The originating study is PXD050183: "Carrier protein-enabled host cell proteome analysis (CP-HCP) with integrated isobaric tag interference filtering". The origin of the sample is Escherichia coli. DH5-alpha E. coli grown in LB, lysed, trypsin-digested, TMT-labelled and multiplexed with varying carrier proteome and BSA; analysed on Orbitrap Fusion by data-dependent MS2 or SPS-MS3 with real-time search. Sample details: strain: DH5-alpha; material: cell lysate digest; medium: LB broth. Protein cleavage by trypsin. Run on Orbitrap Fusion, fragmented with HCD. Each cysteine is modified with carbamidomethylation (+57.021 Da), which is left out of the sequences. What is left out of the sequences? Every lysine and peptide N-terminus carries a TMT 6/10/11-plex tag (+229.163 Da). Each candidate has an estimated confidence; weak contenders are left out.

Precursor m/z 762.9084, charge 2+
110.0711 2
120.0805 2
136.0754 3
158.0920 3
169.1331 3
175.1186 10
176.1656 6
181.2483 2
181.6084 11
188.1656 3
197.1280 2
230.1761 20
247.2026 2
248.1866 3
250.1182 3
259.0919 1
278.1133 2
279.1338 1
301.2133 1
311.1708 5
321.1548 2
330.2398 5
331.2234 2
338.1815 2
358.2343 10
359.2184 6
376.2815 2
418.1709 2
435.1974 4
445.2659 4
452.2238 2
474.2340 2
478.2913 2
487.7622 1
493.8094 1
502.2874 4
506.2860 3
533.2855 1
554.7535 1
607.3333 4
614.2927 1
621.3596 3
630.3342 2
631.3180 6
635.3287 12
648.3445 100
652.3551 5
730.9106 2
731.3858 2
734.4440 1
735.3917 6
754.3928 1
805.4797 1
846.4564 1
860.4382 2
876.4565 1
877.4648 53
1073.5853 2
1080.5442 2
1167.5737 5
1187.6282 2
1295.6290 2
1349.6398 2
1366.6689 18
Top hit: QSGFLDPVNYR, probability 99%
Modifications: only the fixed ones
Calculated monoisotopic mass: 1523.7935 Da
Precursor mass error: +5.7 ppm
Explained intensity: 64%
Backbone bonds with an ion: 8 of 10
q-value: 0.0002
Precursor neutral mass: 1523.802 Da
Peak labels: y5 = 648.3445; b6 = 877.4648; y1 = 175.1186; b1 = 358.2343; y5-NH3 = 631.3180; a1 = 330.2398; y10 = 1167.5737; internal PVN = 311.1708; y3-NH3 = 435.1974; b2 = 445.2659; b3 = 502.2874; internal PV-CO = 169.1331; imm Y = 136.0754; internal NY-CO = 250.1182; y1-NH3 = 158.0920; internal NY = 278.1133; y2-NH3 = 321.1548; y2 = 338.1815; b6-NH3 = 860.4382; internal PV = 197.1280; b9 = 1187.6282; y9 = 1080.5442; b8 = 1073.5853; y3 = 452.2238; internal PVNY = 474.2340; imm F = 120.0805; p-NH3++ = 754.3928; y7 = 876.4565; y4-H2O = 533.2855